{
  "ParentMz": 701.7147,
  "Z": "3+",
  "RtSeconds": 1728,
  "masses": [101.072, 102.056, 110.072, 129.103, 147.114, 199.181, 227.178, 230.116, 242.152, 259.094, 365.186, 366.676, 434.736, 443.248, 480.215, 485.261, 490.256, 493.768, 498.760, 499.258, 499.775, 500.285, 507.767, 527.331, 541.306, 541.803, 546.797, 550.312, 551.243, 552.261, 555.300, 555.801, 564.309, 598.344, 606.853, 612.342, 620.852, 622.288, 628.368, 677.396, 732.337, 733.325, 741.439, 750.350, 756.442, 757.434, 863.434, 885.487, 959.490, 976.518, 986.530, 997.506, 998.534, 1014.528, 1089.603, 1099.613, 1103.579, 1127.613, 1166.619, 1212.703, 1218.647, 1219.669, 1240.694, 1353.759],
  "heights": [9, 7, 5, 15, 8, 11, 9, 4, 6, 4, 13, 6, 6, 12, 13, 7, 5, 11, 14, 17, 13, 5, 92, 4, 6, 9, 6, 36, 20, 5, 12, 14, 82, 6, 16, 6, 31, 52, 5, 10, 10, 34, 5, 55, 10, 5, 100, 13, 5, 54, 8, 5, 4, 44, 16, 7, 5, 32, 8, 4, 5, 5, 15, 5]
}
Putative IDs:
* KRELTQEEIILQAADSMK | 99%
Mods: none | Elemental formula: C89H155N25O31S | Precursor mass error: +8.6 ppm | Share of listed intensity explained: 83% | Source protein: SGNH/GDSL hydrolase family protein (C3Y92_10605, A0A4P6HKH5) | Location: 314-331
Fragment assignments: 101.072 (Imm-Q) | 102.056 (Imm-E) | 129.103 (y1-H2O+) | 147.114 (y1+) | 199.181 (II-CO internal) | 227.178 (II internal) | 230.116 (TQ internal) | 242.152 (LQ internal) | 259.094 (EE internal) | 365.186 (y3+) | 366.676 (y7-H2O++) | 434.736 (b7-NH3++) | 443.248 (b7++) | 480.215 (y4+) | 485.261 (EEII internal) | 498.760 (b8-H2O++) | 499.258 (b8-NH3++) | 500.285 (RELT internal) | 507.767 (b8++) | 527.331 (b4+) | 555.300 (b9-H2O++) | 555.801 (b9-NH3++) | 564.309 (b9++) | 612.342 (b10-NH3++) | 620.852 (b10++) | 622.288 (y6+) | 677.396 (b11++) | 732.337 (y7-H2O+) | 733.325 (y7-NH3+) | 750.350 (y7+) | 756.442 (b6+) | 863.434 (y8+) | 885.487 (b7+) | 959.490 (y9-NH3+) | 976.518 (y9+) | 986.530 (a8+) | 997.506 (b8-NH3+) | 1014.528 (b8+) | 1089.603 (y10+) | 1099.613 (a9+) | 1127.613 (b9+) | 1212.703 (a10+) | 1218.647 (y11+) | 1240.694 (b10+)

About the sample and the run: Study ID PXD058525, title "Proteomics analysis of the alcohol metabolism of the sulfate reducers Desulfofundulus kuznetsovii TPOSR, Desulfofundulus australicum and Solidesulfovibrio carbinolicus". The sample: material: cells; genotype: wild type; treatment: electron donor: ethanol; dose: 20 mM; medium: sulfate basal medium with cobalt and vitamin B12; time: mid-exponential phase. The enzyme used for digestion was trypsin. Setup: Orbitrap Exploris 480, HCD.